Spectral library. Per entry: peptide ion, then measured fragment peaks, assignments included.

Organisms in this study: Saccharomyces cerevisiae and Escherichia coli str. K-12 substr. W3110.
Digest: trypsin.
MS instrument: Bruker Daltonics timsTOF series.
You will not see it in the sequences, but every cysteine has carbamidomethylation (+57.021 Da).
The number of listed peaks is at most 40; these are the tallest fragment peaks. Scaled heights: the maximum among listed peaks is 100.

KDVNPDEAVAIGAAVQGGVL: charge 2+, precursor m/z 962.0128
413.252(8),440.222(7) [b4-NH3],473.270(15) [y5],474.281(11),520.751(7),572.338(18) [y6],611.349(8),640.334(13),640.829(16) [b13^2+],642.340(7),
643.375(14) [y7],676.339(13) [b14^2+],676.848(15),753.431(11),762.379(8),771.440(37) [y9],783.386(7),789.898(18) [b16^2+],798.357(25) [b7],869.404(10) [b8],
883.512(19),912.415(8),955.536(8),955.563(12) [y11],963.961(9),964.022(10),968.464(37) [b9],1039.506(19) [b10],1152.584(63) [b11],1352.689(10) [y15-NH3],
1450.755(18) [b15],1578.787(30) [b16],1692.843(28) [b18],1764.913(16),1773.914(13) [b19-H2O],1791.917(28) [b19],1904.991(15),1906.937(8),1922.007(100),1924.912(15)
Probability: 0.99

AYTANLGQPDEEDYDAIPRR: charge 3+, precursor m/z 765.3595
269.139(4),336.155(5) [b3],389.178(6) [b4-H2O],411.243(5) [y3-NH3],445.746(9) [y7^2+],487.186(5),504.209(10) [b5-NH3],504.224(4),521.236(10) [b5],567.276(10),
573.270(5),593.231(12),617.294(5) [b6-NH3],634.318(18) [b6],676.737(4),687.657(5),716.845(5),736.006(5),752.807(4),759.354(9) [parent-H2O^3+],
794.358(5),802.373(11) [y13^2+],820.402(5),864.289(4),887.417(12) [y15^2+],887.923(14) [y15^2+ 13C],939.402(5),939.423(5),971.946(4),985.445(5),
1263.598(20) [y10],1378.617(9) [y11],1457.646(8) [y12-H2O],1475.676(60) [y12],1660.748(100) [y14],1887.877(63) [y16],1958.912(39) [y17],2041.913(7),2059.960(74) [y18],2298.002(14)
Probability: 0.99

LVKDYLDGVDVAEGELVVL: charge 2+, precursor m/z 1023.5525
231.173(5) [y2],395.231(4),443.322(5) [y4],528.261(4),602.800(4),619.347(7) [b5],630.383(6),687.310(4),699.344(6),732.424(17) [b6],
754.358(4),764.404(4),781.385(4),802.389(16) [b15^2+],802.942(4),810.417(5),813.402(12),828.435(5),844.946(8),847.464(7) [b7],
851.922(8),860.439(16),901.011(6),909.980(22),913.458(5),985.452(6),1003.548(19) [b9],1217.631(5) [b11],1288.671(7) [b12],1703.833(13),
1716.864(64) [b16],1787.927(15) [a17],1798.919(22) [b17-NH3],1801.915(11),1815.931(41) [b17],1914.991(49),1914.999(42) [b18],2028.134(23),2046.097(100) [parent],2046.991(7)
Probability: 0.99

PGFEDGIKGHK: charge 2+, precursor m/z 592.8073
266.159(12) [y2-H2O],341.192(20) [y3],469.287(29) [y4],485.233(17),500.221(11),544.278(54) [y10^2+],546.221(22) [b5],569.282(13),570.292(13),570.307(15),
583.799(28) [parent-H2O^2+],584.293(26) [parent-NH3^2+],612.795(24),619.275(11),626.325(11),639.390(81) [y6],643.354(12),688.333(21),754.423(47) [y7],803.385(11),
845.445(17),865.437(21) [y8-H2O],883.458(52) [y8],907.377(29),913.440(11),941.451(16),956.446(14),958.533(13),1010.499(35) [a10],1012.511(24) [y9-H2O],
1030.526(37),1030.533(25) [y9],1038.509(45) [b10],1053.487(12),1055.496(17),1069.534(26) [y10-H2O],1087.554(100) [y10],1139.572(16),1141.607(19),1183.673(26)
Probability: 0.99

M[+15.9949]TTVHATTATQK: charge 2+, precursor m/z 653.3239
249.085(4),258.143(5) [y2-NH3],268.133(4),376.219(12) [y3],409.221(5) [internal TVHA],529.787(13),548.304(12) [y5],558.271(5) [a5],568.255(4) [b5-H2O],575.771(5),
581.294(5),586.267(4) [b5],593.300(7),600.341(4),607.310(7),644.313(6) [parent-H2O^2+],644.817(17) [parent-NH3^2+],649.353(11) [y6],658.305(4),694.352(7) [b7-CH4SO],
720.390(21) [y7],777.385(6),839.413(13),839.418(15),848.422(4),857.443(48) [y8],858.474(5),859.401(5) [b8],912.437(4) [b9-H2O],930.439(13) [b9],
956.518(24) [y9],1013.468(13) [b10-H2O],1015.469(5),1039.552(7) [y10-H2O],1057.558(8) [y10],1196.619(13),1213.614(15),1223.578(5),1241.636(32),1305.644(100) [parent]
Probability: 0.99